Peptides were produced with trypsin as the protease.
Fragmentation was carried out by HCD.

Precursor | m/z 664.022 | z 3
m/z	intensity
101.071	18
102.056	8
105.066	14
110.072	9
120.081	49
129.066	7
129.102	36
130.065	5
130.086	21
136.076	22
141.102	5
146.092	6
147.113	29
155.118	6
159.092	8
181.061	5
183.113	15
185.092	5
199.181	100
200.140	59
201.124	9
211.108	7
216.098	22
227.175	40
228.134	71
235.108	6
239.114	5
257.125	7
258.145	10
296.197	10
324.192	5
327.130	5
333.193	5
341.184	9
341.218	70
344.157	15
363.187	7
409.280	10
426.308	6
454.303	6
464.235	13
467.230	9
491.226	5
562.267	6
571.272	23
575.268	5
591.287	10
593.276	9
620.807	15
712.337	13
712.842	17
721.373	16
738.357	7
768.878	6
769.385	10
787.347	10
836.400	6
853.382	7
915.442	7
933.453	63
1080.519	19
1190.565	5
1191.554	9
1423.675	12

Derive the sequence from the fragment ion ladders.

The precursor, m/z 664.022 with charge state 3+, has neutral mass 1989.044 Da.

y series, reading in from the C-terminus, initial value water plus a proton (19.018):
y1 147.113: +128.095 = K
y3 363.187: +216.074 = possibly D + T, or E + S (order not shown)
y4 464.235: +101.048 = T
y5 593.276: +129.041 = E
y6 721.373: +128.097 = K
y7 836.400: +115.027 = D
y8 933.453: +97.053 = P
y9 1080.519: +147.066 = F
y ion 1423.675: +343.156 = a stretch that the mass alone does not identify
The gap from the last y ion to the whole peptide (MH+) is 566.38, which corresponds to a stretch that the mass alone does not identify

Here is the b series, read from the N-terminus and starting from a proton (1.007):
b2 227.175: +226.168 = a gap consistent with L/I + L/I
b3 341.218: +114.043 = N
b4 454.303: +113.085 = L/I

From b 454.303, y 1423.675 and the neutral mass: 113.08 = L/I

Reading, N- to C-terminus: {226.168}NLL{343.156}FPDKET{216.074}K (unresolved stretches are given as masses). Leu and Ile weigh the same, so both are written L.

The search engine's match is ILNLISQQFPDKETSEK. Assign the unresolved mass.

226.168 Da is IL, whose residues add up to 226.168.
343.156 Da is SQQ, whose residues add up to 343.149.
216.074 Da is SE, whose residues add up to 216.075.
The peptide's calculated mass is 1989.042 Da.

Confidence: firm
Assigned peaks: 199.181 = a2, 228.134 = int. LN, 341.218 = b3, 933.453 = y8, 200.140 = int. LN-CO, 120.081 = Imm-F, 227.175 = b2, 129.102 = y1-H2O, 147.113 = y1, 571.272 = int. PDKET, 216.098 = int. SQ, 130.086 = y1-NH3, 1080.519 = y9, 101.071 = Imm-Q, 712.842 = y12++ M+1, 721.373 = y6, 183.113 = int. IS-H2O, 344.157 = int. SQQ, 464.235 = y4, 712.337 = y12++, 1423.675 = y12, 769.385 = y13++ M+1, 258.145 = y2-H2O, 593.276 = y5, 341.184 = int. PDK, 201.124 = int. IS, 1191.554 = y10-NH3, 467.230 = y8++, 102.056 = Imm-E, 257.125 = int. QQ, 363.187 = y3, 915.442 = y8-H2O, 454.303 = b4, 768.878 = y13++, 836.400 = y7, 426.308 = a4, 324.192 = b3-NH3, 491.226 = int. SQQF, 1190.565 = y10-H2O, 575.268 = y5-H2O